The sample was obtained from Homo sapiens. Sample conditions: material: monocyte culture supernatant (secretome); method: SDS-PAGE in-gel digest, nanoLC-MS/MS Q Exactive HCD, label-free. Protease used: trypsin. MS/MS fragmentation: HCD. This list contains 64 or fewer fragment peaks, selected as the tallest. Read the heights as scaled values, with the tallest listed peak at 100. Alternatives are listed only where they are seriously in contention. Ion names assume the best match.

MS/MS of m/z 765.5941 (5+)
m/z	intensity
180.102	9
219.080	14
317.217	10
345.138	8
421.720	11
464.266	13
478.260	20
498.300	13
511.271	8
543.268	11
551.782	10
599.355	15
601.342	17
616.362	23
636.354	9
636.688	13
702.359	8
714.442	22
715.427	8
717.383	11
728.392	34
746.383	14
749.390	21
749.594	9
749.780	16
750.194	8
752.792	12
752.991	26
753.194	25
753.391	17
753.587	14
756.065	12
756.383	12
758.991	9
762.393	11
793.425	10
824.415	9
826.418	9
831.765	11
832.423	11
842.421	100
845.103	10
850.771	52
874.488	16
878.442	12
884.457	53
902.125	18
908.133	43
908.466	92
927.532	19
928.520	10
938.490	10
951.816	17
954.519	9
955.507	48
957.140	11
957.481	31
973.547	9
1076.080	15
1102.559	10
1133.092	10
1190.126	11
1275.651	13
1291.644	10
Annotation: 219.08 = int(M[Oxidation]A); 317.22 = y3; 345.14 = int(TEN); 421.72 = b7++; 478.26 = b8++; 498.30 = b4; 543.27 = b9-NH3++; 551.78 = b9++; 599.36 = b5; 601.34 = y5; 616.36 = y10++; 636.35 = y16+++; 636.69 = y16+++ 13C; 714.44 = y6; 717.38 = y18+++; 728.39 = b6; 752.79 = prec-CH4SO^5; 752.99 = prec-CH4SO^5 13C; 753.19 = prec-CH4SO^5 13C2; 753.39 = prec-CH4SO^5 13C3; 793.43 = y20+++; 824.42 = b7-H2O; 831.77 = y21+++; 842.42 = b7; 850.77 = y22+++; 884.46 = y23+++; 908.13 = y24+++; 908.47 = y24+++ 13C; 938.49 = b8-NH3; 955.51 = b8; 957.14 = y25+++; 957.48 = y25+++ 13C; 1102.56 = b9; 1133.09 = y19++; 1275.65 = y22++
Proposed peptide: VREITENLM[Oxidation]ATGDLDQDGRISFDEFIKIFHGLK
How sure: 99%
Formula: C169H267N45O54S | Calculated mass: 3822.9251 Da | Explained intensity: 70% | Cleavages seen: 17 of 32 | Source protein: Plastin-2 (LCP1, P13796) | Neutral mass: 3822.934 Da | Residues whose order the peaks leave open: V1-I4, Q16-D17, G18-D23, E24-K27, F29-H30, G31-K33